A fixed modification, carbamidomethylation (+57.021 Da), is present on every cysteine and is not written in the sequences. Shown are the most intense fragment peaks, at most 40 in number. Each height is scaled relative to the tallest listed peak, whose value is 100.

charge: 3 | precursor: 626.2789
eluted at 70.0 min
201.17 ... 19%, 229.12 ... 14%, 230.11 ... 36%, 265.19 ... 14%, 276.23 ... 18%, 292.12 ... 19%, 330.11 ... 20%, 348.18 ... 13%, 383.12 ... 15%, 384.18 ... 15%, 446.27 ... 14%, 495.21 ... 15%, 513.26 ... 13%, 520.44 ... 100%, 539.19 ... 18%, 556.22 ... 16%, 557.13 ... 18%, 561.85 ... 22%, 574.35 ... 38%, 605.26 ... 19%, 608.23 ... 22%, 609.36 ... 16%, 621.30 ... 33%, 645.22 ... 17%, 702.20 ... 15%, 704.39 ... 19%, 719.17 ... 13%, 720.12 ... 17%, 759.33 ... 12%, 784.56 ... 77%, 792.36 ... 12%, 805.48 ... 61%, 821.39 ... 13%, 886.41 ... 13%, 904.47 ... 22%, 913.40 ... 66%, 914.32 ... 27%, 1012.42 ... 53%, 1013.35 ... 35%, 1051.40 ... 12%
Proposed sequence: DNADGTYQVEYTPFEK
Match confidence: very strong, 99%
Modified residues: none
Chemical formula: C83H117N19O31
Calculated mass: 1875.8163 Da
Bonds covered: 8 of 15
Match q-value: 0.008
Source protein: Filamin-B (Flnb, Q80X90)
Location: 1284-1299
Organism: Mus musculus
Precursor neutral mass: 1875.815 Da
Peaks accounted for:
201.17 ... 19% none, 229.12 ... 14% none, 230.11 ... 36% b2+, 265.19 ... 14% none, 276.23 ... 18% y2+, 292.12 ... 19% none, 330.11 ... 20% none, 348.18 ... 13% none, 383.12 ... 15% none, 384.18 ... 15% none, 446.27 ... 14% none, 495.21 ... 15% none, 513.26 ... 13% none, 520.44 ... 100% y4+, 539.19 ... 18% none, 556.22 ... 16% b6-H2O+, 557.13 ... 18% none, 561.85 ... 22% y9-H2O++, 574.35 ... 38% b6+, 605.26 ... 19% none, 608.23 ... 22% none, 609.36 ... 16% none, 621.30 ... 33% y5+, 645.22 ... 17% none, 702.20 ... 15% none, 704.39 ... 19% none, 719.17 ... 13% b7-H2O+ or b13-H2O++, 720.12 ... 17% none, 759.33 ... 12% none, 784.56 ... 77% y6+, 792.36 ... 12% b14-H2O++, 805.48 ... 61% none, 821.39 ... 13% none, 886.41 ... 13% none, 904.47 ... 22% none, 913.40 ... 66% y7+, 914.32 ... 27% y7+ iso1, 1012.42 ... 53% y8+, 1013.35 ... 35% y8+ iso1, 1051.40 ... 12% none

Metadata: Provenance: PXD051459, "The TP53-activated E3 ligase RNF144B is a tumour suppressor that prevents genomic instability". This sample is of Mus musculus origin. Sample details: material: oncogene-expressing (E1A, HRas G12V) mouse embryonic fibroblasts; genotype: Rnf144b knockdown (shRNA); medium: DMEM with 10% FBS. The digest was prepared with trypsin. MS/MS on Orbitrap Eclipse, fragmentation by HCD. The fragment scans are low resolution (about ±0.5 m/z).